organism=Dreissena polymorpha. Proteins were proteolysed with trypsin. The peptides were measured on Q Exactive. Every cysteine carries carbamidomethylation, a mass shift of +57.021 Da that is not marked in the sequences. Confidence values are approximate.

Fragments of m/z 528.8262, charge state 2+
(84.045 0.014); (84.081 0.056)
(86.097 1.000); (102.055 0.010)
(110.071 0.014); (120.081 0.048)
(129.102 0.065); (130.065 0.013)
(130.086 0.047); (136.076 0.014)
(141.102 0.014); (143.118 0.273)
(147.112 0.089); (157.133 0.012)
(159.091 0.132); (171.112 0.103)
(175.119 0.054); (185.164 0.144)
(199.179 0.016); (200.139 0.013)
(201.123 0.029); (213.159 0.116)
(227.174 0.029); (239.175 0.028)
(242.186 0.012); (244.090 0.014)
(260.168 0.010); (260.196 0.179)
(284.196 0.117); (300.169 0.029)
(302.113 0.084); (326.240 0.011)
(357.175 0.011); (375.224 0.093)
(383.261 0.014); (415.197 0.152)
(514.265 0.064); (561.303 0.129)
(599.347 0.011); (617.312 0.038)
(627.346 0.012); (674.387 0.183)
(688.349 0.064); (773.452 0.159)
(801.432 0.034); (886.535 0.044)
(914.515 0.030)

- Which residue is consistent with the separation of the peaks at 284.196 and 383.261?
  The gap equals 99.065 and corresponds to valine (V), which has a residue mass of 99.068.

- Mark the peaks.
  147.112,y1 +K
260.196,y2 +I
375.224,y3 +D
561.303,y4 +W
674.387,y5 +L
773.452,y6 +V
886.535,y7 +I
171.112,b2 +GL
284.196,b3 +I
383.261,b4 +V
129.102,y1-H2O
130.086,y1-NH3
242.186,y2-H2O
143.118,a2
185.164,internal IV-CO
199.179,internal LI-CO
213.159,internal IV
227.174,internal LI
300.169,internal LW
302.113,internal WD
415.197,internal LWD
514.265,internal VLWD
84.081,imm(K-NH3)
86.097,imm(L/I)
159.091,imm(W)

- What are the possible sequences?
  GLIVLWDIK [99%]

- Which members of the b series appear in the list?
  b2, b3 and b4.

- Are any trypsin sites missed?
  It has none.

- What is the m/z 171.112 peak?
  m/z 171.112 is identified as b2, representing the first 2 residues (GL), charge 1+.